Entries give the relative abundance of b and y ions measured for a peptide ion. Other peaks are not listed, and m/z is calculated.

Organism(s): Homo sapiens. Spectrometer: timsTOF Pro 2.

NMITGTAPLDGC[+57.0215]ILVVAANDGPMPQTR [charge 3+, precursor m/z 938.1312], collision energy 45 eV
(246.091,385) "b2"
(276.167,210) "y2"
(359.175,481) "b3"
(404.225,271) "y3"
(460.222,221) "b4"
(501.278,725) "y4"
(508.235,321) "y9²⁺"
(517.244,34) "b5"
(618.292,366) "b6"
(628.806,324) "y12²⁺"
(632.318,336) "y5"
(678.340,290) "y13²⁺"
(689.329,405) "b7"
(729.371,1000) "y6"
(786.381,954) "b8"
(786.393,504) "y7"
(791.424,271) "y15²⁺"
(899.466,206) "b9"
(901.420,176) "y8"
(1014.492,69) "b10"
(1015.463,347) "y9"
(1062.532,534) "y20²⁺"
(1071.514,202) "b11"
(1086.500,531) "y10"
(1098.051,309) "y21²⁺"
(1157.537,389) "y11"
(1177.086,195) "y23²⁺"
(1227.609,233) "y24²⁺"
(1231.545,298) "b12"
(1256.605,412) "y12"
(1284.151,210) "y25²⁺"
(1344.629,164) "b13"
(1355.674,332) "y13"
(1457.713,118) "b14"
(1468.758,172) "y14"
(1556.781,244) "b15"
(1581.842,84) "y15"
(1655.849,260) "b16"

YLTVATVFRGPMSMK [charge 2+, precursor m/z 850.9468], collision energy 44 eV
(277.155,982) "b2"
(278.153,579) "y2"
(365.185,737) "y3"
(378.202,737) "b3"
(477.271,553) "b4"
(593.279,702) "y5"
(649.356,412) "b6"
(650.300,412) "y6"
(748.424,430) "b7"
(806.401,368) "y7"
(953.470,88) "y8"
(1051.594,219) "b9"
(1052.538,465) "y9"
(1108.615,281) "b10"
(1153.586,456) "y10"
(1224.623,1000) "y11"
(1323.691,79) "y12"
(1336.708,570) "b12"
(1423.740,79) "b13"
(1424.739,553) "y13"
(1554.781,430) "b14"

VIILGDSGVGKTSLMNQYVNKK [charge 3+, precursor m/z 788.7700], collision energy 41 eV
(213.160,289) "b2"
(275.208,179) "y2"
(326.244,354) "b3"
(389.251,395) "y3"
(439.328,168) "b4"
(488.319,223) "y4"
(614.351,79) "b13²⁺"
(651.382,361) "y5"
(727.395,742) "y12²⁺"
(755.906,354) "y13²⁺"
(779.441,289) "y6"
(805.440,347) "y14²⁺"
(833.951,261) "y15²⁺"
(877.467,323) "y16²⁺"
(893.484,217) "y7"
(934.980,134) "y17²⁺"
(963.491,292) "y18²⁺"
(1020.033,632) "y19²⁺"
(1024.524,141) "y8"
(1076.575,1000) "y20²⁺"
(1133.117,137) "y21²⁺"
(1224.641,165) "y10"
(1325.688,161) "y11"
(1340.778,161) "b14"

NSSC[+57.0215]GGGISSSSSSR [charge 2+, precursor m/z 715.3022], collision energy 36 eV
(523.247,561) "y5"
(610.279,155) "y6"
(697.311,828) "y7"
(733.293,1000) "b8"
(810.395,405) "y8"
(867.417,345) "y9"
(924.438,284) "y10"
(981.460,474) "y11"
(1141.490,785) "y12"

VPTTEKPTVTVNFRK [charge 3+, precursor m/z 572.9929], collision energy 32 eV
(377.211,483) "b7²⁺"
(382.724,661) "y6²⁺"
(399.224,533) "b4"
(427.735,600) "b8²⁺"
(477.269,378) "b9²⁺"
(528.266,395) "b5"
(531.309,700) "y9²⁺"
(564.325,850) "y4"
(595.356,383) "y10²⁺"
(656.361,328) "b6"
(659.878,395) "y11²⁺"
(663.394,494) "y5"
(710.401,567) "y12²⁺"
(753.414,467) "b7"
(760.925,1000) "y13²⁺"
(764.441,767) "y6"
(785.933,367) "b14²⁺"
(809.452,467) "y14²⁺"
(854.462,450) "b8"
(863.510,283) "y7"
(953.530,306) "b9"
(964.557,328) "y8"
(1054.578,50) "b10"
(1061.610,700) "y9"
(1189.705,133) "y10"

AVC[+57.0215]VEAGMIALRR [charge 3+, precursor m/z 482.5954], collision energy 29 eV
(331.143,233) "b3"
(408.747,366) "y7²⁺"
(444.266,306) "y8²⁺"
(508.787,261) "y9²⁺"
(558.321,156) "y10²⁺"
(559.254,137) "b5"
(638.337,1000) "y11²⁺"
(687.871,255) "y12²⁺"
(816.487,162) "y7"
(887.524,159) "y8"

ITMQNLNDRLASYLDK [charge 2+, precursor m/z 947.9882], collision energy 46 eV
(375.224,1000) "y3"
(474.238,962) "b4"
(625.319,405) "y5"
(696.356,924) "y6"
(701.365,583) "b6"
(809.440,481) "y7"
(930.435,861) "b8"
(965.541,114) "y8"
(1194.611,722) "y10"
(1199.620,583) "b10"
(1307.695,722) "y11"
(1357.689,443) "b12"
(1421.738,342) "y12"
(1520.753,557) "b13"